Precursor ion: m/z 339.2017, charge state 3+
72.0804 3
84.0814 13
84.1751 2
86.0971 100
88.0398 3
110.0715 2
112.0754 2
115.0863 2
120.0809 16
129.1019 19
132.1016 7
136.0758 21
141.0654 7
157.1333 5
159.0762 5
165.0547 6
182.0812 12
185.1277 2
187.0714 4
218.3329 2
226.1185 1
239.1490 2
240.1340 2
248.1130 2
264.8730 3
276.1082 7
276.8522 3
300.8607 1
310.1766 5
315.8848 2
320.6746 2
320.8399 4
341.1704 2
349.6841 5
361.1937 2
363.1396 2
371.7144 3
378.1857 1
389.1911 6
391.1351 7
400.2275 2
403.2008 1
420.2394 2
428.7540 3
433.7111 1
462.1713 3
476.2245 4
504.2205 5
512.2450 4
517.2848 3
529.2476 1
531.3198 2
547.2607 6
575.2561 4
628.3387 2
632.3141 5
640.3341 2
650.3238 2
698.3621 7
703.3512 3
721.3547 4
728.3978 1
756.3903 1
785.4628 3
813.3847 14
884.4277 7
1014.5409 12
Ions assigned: 84.0814 Imm-K-NH3; 86.0971 Imm-L/I; 88.0398 Imm-D; 120.0809 b2-H2O++; 132.1016 y1; 185.1277 y2-H2O; 239.1490 b2-H2O; 240.1340 b2-NH3; 371.7144 b6++; 400.2275 internal TRAA; 531.3198 y5; 628.3387 y6-H2O
Top candidate: KQIDTRAAL, fairly confident
Molecular formula: C43H78N14O14
Monoisotopic mass: 1014.5822 Da
Mass error: +1.1 ppm
Intensity explained: 38%
Protein's organism: Homo sapiens
Neutral mass: 1014.583 Da

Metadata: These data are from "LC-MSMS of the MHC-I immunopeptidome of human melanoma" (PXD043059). The biological source of the sample is Homo sapiens. Conditions of this sample: extract: MHC class I immunoprecipitated peptides. Measurement was carried out with no protease digestion. MS used: orbitrap.